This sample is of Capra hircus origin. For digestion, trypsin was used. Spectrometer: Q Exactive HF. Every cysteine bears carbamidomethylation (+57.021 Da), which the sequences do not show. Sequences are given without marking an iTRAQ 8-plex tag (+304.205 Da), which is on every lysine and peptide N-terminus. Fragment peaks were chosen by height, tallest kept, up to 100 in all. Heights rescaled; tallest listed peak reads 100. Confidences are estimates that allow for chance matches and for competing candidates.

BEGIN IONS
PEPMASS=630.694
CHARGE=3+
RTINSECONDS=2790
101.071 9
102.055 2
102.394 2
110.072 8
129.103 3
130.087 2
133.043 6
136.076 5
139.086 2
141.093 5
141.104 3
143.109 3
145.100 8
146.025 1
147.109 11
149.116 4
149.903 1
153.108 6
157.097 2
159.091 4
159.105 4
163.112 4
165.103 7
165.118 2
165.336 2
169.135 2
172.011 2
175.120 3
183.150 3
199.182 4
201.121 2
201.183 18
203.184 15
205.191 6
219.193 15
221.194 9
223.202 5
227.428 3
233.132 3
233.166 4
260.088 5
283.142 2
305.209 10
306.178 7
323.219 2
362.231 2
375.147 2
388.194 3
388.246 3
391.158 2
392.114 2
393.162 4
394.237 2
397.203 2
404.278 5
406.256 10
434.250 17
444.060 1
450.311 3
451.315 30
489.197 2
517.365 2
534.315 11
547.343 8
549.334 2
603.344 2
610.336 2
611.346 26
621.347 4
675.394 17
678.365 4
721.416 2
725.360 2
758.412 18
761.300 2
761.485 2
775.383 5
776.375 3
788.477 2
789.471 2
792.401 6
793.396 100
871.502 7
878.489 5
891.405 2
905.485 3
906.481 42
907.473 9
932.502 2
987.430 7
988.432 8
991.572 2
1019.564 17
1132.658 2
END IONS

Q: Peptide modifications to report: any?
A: No reportable modification.

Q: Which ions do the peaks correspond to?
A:
451.32 → y1
611.35 → y2
306.18 → y2²⁺
758.41 → y3
871.50 → y4
549.33 → y6²⁺
406.26 → b1
534.32 → b2
621.35 → b3
678.37 → b4
793.40 → b5
906.48 → b6
1019.56 → b7
1132.66 → b8
603.34 → b3-H2O
775.38 → b5-H2O
776.38 → b5-NH3
878.49 → a6
991.57 → a7
260.09 → SGD internal
101.07 → imm(Q)
133.04 → imm(C(cam))
305.21 → tag ion

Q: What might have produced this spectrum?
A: TQSGDILLFCK (0.99)

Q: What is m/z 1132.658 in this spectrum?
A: At m/z 1132.658: b8, corresponding to the first 8 residues (TQSGDILL), charge 1+.

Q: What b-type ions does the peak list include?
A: b1, b2, b3, b4, b5, b6, b7 and b8.